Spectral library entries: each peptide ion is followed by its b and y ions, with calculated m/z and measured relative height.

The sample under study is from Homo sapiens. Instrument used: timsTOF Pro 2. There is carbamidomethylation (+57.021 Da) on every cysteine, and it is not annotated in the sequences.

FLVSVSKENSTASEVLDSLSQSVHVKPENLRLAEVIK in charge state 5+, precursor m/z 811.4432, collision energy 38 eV
261.160 / 64.8 b2+
447.260 / 42.7 b4+
488.308 / 31.7 y4+
528.332 / 53.8 y9++
546.329 / 49.0 b5+
641.380 / 80.7 y11++
740.370 / 70.4 b14++
823.491 / 49.0 y14++
846.446 / 57.2 b16++
916.541 / 80.7 y16++
980.571 / 30.3 y17++
1004.541 / 6.2 b9+
1024.087 / 80.7 y18++
1091.573 / 100.0 b10+
1124.145 / 53.8 y20++
1181.658 / 91.0 y21++
1238.200 / 86.9 y22++
1287.734 / 49.0 y23++
1350.690 / 22.8 b13+
1691.885 / 26.2 b16+

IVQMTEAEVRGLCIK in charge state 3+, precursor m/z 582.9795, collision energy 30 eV
260.197 / 23.6 y2+
341.218 / 19.2 b3+
420.228 / 17.8 y3+
487.776 / 21.3 y8++
523.295 / 31.6 y9++
533.312 / 5.8 y4+
587.816 / 16.1 y10++
590.333 / 13.4 y5+
638.340 / 24.8 y11++
703.860 / 50.2 y12++
746.434 / 13.2 y6+
767.889 / 100.0 y13++
773.386 / 23.6 b7+
817.424 / 36.2 y14++
845.503 / 7.9 y7+
902.429 / 11.2 b8+
974.545 / 6.2 y8+
1045.582 / 12.2 y9+
1174.625 / 7.9 y10+
1275.673 / 20.7 y11+
1406.713 / 3.7 y12+

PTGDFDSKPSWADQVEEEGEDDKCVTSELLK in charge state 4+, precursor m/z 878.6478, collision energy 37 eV
371.156 / 68.1 b4+
518.225 / 55.1 b5+
596.816 / 76.1 y10++
609.775 / 65.9 b11++
633.251 / 72.5 b6+
645.293 / 60.2 b12++
654.329 / 47.8 y11++
690.403 / 67.4 y6+
702.807 / 77.5 b13++
720.284 / 71.0 b7+
766.836 / 100.0 b14++
789.472 / 56.5 y7+
848.378 / 29.0 b8+
876.404 / 19.6 y15++
880.892 / 63.8 b16++
940.925 / 59.4 y16++
945.431 / 35.5 b9+
949.502 / 42.0 y8+
990.459 / 50.7 y17++
1009.934 / 51.5 b18++
1038.445 / 75.3 b19++
1054.489 / 76.8 y18++
1112.002 / 89.8 y19++
1217.993 / 55.1 b22++
1240.560 / 68.1 y21++

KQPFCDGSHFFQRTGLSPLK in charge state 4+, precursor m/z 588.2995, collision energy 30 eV
257.161 / 31.2 b2+
357.250 / 60.9 y3+
444.282 / 39.9 y4+
501.282 / 29.2 b4+
602.764 / 34.4 b10++
647.369 / 32.0 y11++
676.298 / 15.0 b11++
715.899 / 100.0 y12++
776.340 / 31.2 b6+
845.439 / 50.6 y15++
897.412 / 48.2 b15++
920.393 / 32.0 b8+
925.454 / 39.1 y16++
953.954 / 37.9 b16++
997.471 / 36.0 b17++
998.989 / 51.4 y17++
1430.790 / 15.4 y12+

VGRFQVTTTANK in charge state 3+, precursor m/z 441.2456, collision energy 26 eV
261.156 / 70.9 y2+
433.241 / 14.2 y4+
445.248 / 6.1 b8++
460.267 / 70.9 b4+
534.288 / 54.7 y5+
583.320 / 29.1 y10++
588.312 / 90.5 b11++
588.325 / 100.0 b5+
611.831 / 58.1 y11++
635.336 / 87.8 y6+
687.394 / 40.6 b6+
734.404 / 25.0 y7+
788.441 / 18.9 b7+

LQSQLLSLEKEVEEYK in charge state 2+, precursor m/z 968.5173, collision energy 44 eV
242.150 / 69.5 b2+
439.219 / 79.9 y3+
457.241 / 61.0 b4+
568.261 / 37.7 y4+
570.325 / 100.0 b5+
683.409 / 74.7 b6+
770.441 / 43.5 b7+
796.372 / 72.1 y6+
883.525 / 49.3 b8+
924.467 / 50.0 y7+
1012.567 / 50.0 b9+
1053.510 / 31.2 y8+
1166.594 / 46.8 y9+
1253.626 / 44.8 y10+
1269.705 / 46.8 b11+
1366.710 / 63.0 y11+
1368.773 / 20.8 b12+
1626.859 / 36.4 b14+

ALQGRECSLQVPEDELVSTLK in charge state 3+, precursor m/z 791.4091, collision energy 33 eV
313.187 / 22.5 b3+
448.277 / 21.6 y4+
508.253 / 35.6 b9++
517.274 / 22.7 y9++
526.310 / 15.8 b5+
547.345 / 16.4 y5+
565.801 / 98.6 y10++
572.282 / 81.1 b10++
615.335 / 25.9 y11++
621.817 / 100.0 b11++
660.429 / 23.4 y6+
670.343 / 29.1 b12++
789.472 / 10.6 y7+
815.383 / 16.4 b7+
902.415 / 32.4 b8+
904.499 / 18.9 y8+
1002.009 / 23.2 y17++
1015.499 / 18.5 b9+
1030.520 / 18.7 y18++
1033.541 / 12.8 y9+
1094.549 / 16.0 y19++
1130.594 / 43.5 y10+
1143.557 / 30.2 b10+
1229.662 / 10.6 y11+
1242.626 / 10.6 b11+
1357.721 / 14.4 y12+

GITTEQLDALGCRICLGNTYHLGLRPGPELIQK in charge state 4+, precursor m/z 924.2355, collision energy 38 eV
272.160 / 42.2 b3+
373.208 / 30.8 b4+
502.251 / 50.8 b5+
630.309 / 34.1 b6+
708.351 / 75.1 b13++
729.433 / 48.7 y13++
743.393 / 76.8 b7+
764.893 / 58.4 b14++
844.908 / 46.5 b15++
858.420 / 30.3 b8+
881.509 / 43.8 y8+
901.450 / 70.3 b16++
918.510 / 41.1 y16++
929.457 / 50.3 b9+
1042.542 / 29.7 b10+
1083.578 / 60.5 y19++
1099.563 / 32.4 b11+
1119.038 / 100.0 b20++

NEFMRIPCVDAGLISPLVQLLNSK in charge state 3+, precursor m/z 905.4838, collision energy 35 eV
234.145 / 28.9 y2+
348.188 / 28.9 y3+
391.161 / 22.3 b3+
461.272 / 21.1 y4+
506.313 / 51.8 y9++
524.739 / 19.7 b8++
549.830 / 60.4 y10++
574.273 / 13.3 b9++
574.356 / 25.7 y5+
606.372 / 31.8 y11++
631.786 / 32.4 b10++
662.914 / 37.6 y12++
667.305 / 43.7 b11++
678.303 / 6.1 b5+
691.424 / 55.5 y13++
695.816 / 62.7 b12++
702.414 / 25.1 y6+
726.943 / 25.7 y14++
752.358 / 69.4 b13++
784.456 / 23.7 y15++
791.387 / 24.6 b6+
801.483 / 42.2 y7+
808.900 / 91.1 b14++
833.991 / 30.9 y16++
852.416 / 72.0 b15++
888.440 / 19.1 b7+
914.567 / 18.5 y8+
957.484 / 40.7 b17++
962.532 / 32.4 y18++
1007.018 / 33.0 b18++
1011.620 / 75.1 y9+
1048.470 / 19.9 b8+
1071.048 / 26.9 b19++
1098.652 / 100.0 y10+
1127.590 / 34.7 b20++
1147.539 / 15.6 b9+
1162.645 / 20.8 y21++
1184.132 / 22.8 b21++
1211.736 / 32.4 y11+
1236.179 / 20.8 y22++
1241.153 / 30.1 b22++
1262.566 / 21.4 b10+
1324.820 / 28.3 y12+
1381.841 / 25.4 y13+
1390.624 / 6.9 b12+
1503.708 / 11.6 b13+
1616.792 / 15.3 b14+

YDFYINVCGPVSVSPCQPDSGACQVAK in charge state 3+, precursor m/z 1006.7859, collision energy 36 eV
317.218 / 63.3 y3+
426.166 / 49.3 b3+
516.743 / 79.6 y10++
580.772 / 53.5 y11++
589.229 / 60.5 b4+
605.308 / 45.8 y5+
676.345 / 73.2 y6+
702.313 / 45.1 b5+
709.314 / 100.0 y13++
733.366 / 49.3 y7+
752.830 / 64.8 y14++
802.364 / 64.8 y15++
816.356 / 46.5 b6+
820.398 / 52.8 y8+
845.880 / 60.5 y16++
915.425 / 46.5 b7+
935.425 / 51.4 y9+
943.940 / 51.4 y18++
972.451 / 68.3 y19++
1032.478 / 53.5 y10+
1052.466 / 84.5 y20++
1075.455 / 51.4 b8+
1102.001 / 80.3 y21++
1132.477 / 33.8 b9+
1159.022 / 73.2 y22++
1160.536 / 45.8 y11+
1215.564 / 78.1 y23++
1328.598 / 52.1 b11+
1417.620 / 25.3 y13+
1504.652 / 47.9 y14+
1514.698 / 69.0 b13+
1601.730 / 38.7 b14+

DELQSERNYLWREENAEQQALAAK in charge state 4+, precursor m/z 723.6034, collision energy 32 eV
245.077 / 73.2 b2+
358.161 / 45.8 b3+
365.216 / 49.7 y7++
402.271 / 41.9 y4+
429.701 / 57.0 b7++
473.308 / 72.1 y5+
601.367 / 100.0 y6+
729.371 / 46.9 y13++
729.425 / 69.3 y7+
822.410 / 62.5 y14++
858.468 / 36.3 y8+
878.952 / 67.6 y15++
972.438 / 33.0 b8+
1017.469 / 40.2 b16++
1017.506 / 37.4 y17++
1081.990 / 25.7 b17++
1146.020 / 61.5 b18++
1210.049 / 26.2 b19++

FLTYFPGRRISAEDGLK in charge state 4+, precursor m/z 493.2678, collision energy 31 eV
260.197 / 86.4 y2+
317.218 / 100.0 y3+
432.245 / 14.9 y4+
491.761 / 72.1 b8++
649.862 / 85.7 y12++
719.357 / 56.5 y7+
723.397 / 76.0 y13++
769.392 / 79.2 b6+
769.909 / 96.8 b13++
804.928 / 65.6 y14++
832.441 / 5.8 y8+
855.452 / 87.6 y15++
982.515 / 57.1 b8+
1144.643 / 5.8 y10+